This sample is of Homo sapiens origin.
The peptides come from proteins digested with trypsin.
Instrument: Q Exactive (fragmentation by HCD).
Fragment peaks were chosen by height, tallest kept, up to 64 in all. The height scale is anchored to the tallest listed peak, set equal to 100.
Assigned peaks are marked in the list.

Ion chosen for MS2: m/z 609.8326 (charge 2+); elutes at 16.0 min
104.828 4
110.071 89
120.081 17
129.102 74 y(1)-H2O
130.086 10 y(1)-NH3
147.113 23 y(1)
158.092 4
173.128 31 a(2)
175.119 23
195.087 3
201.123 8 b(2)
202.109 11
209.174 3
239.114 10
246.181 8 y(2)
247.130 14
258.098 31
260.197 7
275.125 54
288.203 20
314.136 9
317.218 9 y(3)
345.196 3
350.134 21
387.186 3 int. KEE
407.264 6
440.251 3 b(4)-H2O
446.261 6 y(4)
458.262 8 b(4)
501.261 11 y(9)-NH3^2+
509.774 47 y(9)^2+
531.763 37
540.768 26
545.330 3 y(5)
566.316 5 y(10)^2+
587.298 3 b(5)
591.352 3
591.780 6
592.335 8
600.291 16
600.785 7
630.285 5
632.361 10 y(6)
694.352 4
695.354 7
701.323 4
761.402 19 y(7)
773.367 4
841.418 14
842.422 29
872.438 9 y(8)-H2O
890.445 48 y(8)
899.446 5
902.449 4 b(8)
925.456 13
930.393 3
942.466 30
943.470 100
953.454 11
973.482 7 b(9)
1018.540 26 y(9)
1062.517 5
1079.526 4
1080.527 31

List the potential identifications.
SLKEESVEAVK
Estimated confidence: 0.99
Close rivals: none

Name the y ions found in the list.
y1, y2, y3, y4, y5, y6, y7, y8, y9 and y10.

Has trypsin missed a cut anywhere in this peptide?
1 skipped, after K3.